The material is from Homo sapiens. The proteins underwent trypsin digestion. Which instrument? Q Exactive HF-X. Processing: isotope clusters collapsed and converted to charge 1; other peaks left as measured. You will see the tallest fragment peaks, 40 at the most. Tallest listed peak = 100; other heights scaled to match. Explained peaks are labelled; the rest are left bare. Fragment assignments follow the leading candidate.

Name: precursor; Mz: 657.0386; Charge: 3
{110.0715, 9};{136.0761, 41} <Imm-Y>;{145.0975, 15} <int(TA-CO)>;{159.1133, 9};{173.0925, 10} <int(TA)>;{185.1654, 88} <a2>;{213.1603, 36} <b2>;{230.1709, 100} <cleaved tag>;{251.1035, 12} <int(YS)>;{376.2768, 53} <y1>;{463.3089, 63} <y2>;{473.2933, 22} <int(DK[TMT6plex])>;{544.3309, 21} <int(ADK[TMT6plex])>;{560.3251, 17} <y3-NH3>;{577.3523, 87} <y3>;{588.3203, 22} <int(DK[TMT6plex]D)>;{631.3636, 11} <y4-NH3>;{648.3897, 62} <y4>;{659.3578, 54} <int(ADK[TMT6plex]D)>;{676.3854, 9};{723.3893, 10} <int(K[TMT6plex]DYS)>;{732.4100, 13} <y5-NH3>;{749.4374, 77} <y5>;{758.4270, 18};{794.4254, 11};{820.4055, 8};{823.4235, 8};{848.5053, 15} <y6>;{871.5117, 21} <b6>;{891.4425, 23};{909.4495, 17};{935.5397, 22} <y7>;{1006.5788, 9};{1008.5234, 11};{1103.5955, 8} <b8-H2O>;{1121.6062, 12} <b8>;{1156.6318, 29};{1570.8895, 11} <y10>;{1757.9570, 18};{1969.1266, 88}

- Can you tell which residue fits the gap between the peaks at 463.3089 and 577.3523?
  The difference is 114.0434, which corresponds to asparagine (N), residue mass 114.0429.

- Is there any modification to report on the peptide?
  Yes. Modification entry: a TMT 6/10/11-plex tag on K5 and a TMT 6/10/11-plex tag on K14.

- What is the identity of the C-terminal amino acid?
  Lysine, K.

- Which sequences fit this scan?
  IVADK[TMT6plex]DYSVTANSK[TMT6plex] (0.99)

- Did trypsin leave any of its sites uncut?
  Missed cleavages: 1; C-terminal to K5.

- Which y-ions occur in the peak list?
  y1, y2, y3, y4, y5, y6, y7 and y10.